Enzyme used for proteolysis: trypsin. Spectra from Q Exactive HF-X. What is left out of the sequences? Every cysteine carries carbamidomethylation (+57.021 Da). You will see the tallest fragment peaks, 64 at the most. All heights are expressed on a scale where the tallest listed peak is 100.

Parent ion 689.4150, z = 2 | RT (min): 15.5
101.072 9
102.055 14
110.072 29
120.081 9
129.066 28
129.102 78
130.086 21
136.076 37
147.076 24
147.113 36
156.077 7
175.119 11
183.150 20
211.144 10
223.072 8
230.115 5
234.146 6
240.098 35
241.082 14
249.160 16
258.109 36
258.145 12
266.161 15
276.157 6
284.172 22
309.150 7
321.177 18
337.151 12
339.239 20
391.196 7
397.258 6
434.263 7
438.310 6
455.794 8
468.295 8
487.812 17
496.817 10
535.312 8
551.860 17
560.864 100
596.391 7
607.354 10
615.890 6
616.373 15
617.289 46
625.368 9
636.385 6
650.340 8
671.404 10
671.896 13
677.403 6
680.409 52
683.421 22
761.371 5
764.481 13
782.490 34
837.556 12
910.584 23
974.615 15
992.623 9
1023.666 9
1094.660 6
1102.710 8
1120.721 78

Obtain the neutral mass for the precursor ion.
1376.815 Da, i.e. (m/z − 1.00728) × 2.

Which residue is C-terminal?
K, that is, lysine.

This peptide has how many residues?
A total of 12 residues.

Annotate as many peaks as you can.
101.072 (Q immonium); 102.055 (a1); 110.072 (H immonium); 129.102 (y1-H2O); 130.086 (y1-NH3); 147.113 (y1); 183.150 (PL-CO internal); 211.144 (PL internal); 230.115 (a2); 240.098 (b2-H2O); 241.082 (b2-NH3); 258.109 (b2); 266.161 (y2-H2O); 284.172 (y2); 337.151 (b3-H2O); 339.239 (PLK internal); 397.258 (y3); 438.310 (PLKV internal); 455.794 (y8^2+); 468.295 (y4); 551.860 (y10-H2O^2+); 560.864 (y10^2+); 596.391 (y5); 607.354 (b11-H2O^2+); 615.890 (y11-H2O^2+); 677.403 (b6-H2O); 680.409 (precursor-H2O^2+); 683.421 (y6); 764.481 (y7-H2O); 782.490 (y7); 910.584 (y8); 1023.666 (y9); 1094.660 (b10); 1102.710 (y10-H2O); 1120.721 (y10)

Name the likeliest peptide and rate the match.
#1 EQPLKVSKALHK [high, 99%]

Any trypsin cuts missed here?
After K5 and K8; 2 in total.

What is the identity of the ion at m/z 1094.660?
The peak at m/z 1094.660 is b10: the first 10 residues (EQPLKVSKAL), charge 1+.

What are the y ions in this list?
y1, y2, y3, y4, y5, y6, y7, y8, y9 and y10.

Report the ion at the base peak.
The peak at m/z 560.864 is y10^2+: the last 10 residues (PLKVSKALHK), charge 2+.